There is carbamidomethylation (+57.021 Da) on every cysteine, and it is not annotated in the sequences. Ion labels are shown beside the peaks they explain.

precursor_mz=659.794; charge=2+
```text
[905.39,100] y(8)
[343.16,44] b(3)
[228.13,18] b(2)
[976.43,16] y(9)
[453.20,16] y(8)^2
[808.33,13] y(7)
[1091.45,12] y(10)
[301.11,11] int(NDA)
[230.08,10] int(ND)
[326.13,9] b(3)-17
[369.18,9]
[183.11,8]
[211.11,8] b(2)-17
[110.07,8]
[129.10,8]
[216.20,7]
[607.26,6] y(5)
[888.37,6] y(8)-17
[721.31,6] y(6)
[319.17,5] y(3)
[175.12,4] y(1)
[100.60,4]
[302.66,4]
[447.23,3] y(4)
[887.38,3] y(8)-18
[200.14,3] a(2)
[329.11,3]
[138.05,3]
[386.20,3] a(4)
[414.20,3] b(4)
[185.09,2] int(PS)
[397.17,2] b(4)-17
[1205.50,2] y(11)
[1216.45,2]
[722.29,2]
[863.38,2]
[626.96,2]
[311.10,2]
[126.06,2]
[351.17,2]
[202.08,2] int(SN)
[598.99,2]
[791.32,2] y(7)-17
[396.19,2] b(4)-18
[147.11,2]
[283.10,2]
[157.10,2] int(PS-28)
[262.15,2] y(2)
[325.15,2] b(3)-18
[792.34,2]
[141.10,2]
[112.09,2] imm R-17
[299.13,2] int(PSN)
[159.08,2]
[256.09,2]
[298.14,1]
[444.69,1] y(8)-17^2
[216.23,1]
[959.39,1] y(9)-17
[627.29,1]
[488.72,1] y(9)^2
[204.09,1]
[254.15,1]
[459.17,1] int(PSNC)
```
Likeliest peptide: LNDAPSNCQGSR
Match confidence: secure, 99%
Other contenders: none
Modifications: only the fixed ones | Monoisotopic mass: 1317.5732 Da | Share of listed intensity explained: 79% | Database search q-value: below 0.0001 | Source protein: BCL2 apoptosis inhibitordomain containing protein (EmuJ_000365100, A0A068Y362) | Taxon: Echinococcus multilocularis

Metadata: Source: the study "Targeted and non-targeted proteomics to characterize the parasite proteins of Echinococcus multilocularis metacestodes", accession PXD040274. The sample was sourced from Echinococcus multilocularis. The study characterises the proteome of in vitro grown Echinococcus multilocularis metacestodes, comparing vesicle tissue, vesicle fluid and conditioned culture medium, plus vesicle fluid from infected mice, and uses targeted proteomics to follow uptake of HA-tagged antigen B subunits. The sample: material: metacestode vesicle tissue; method: nanoLC C18, Q Exactive, data-dependent label-free. The proteins were cleaved with trypsin. Fragmentation was carried out by HCD.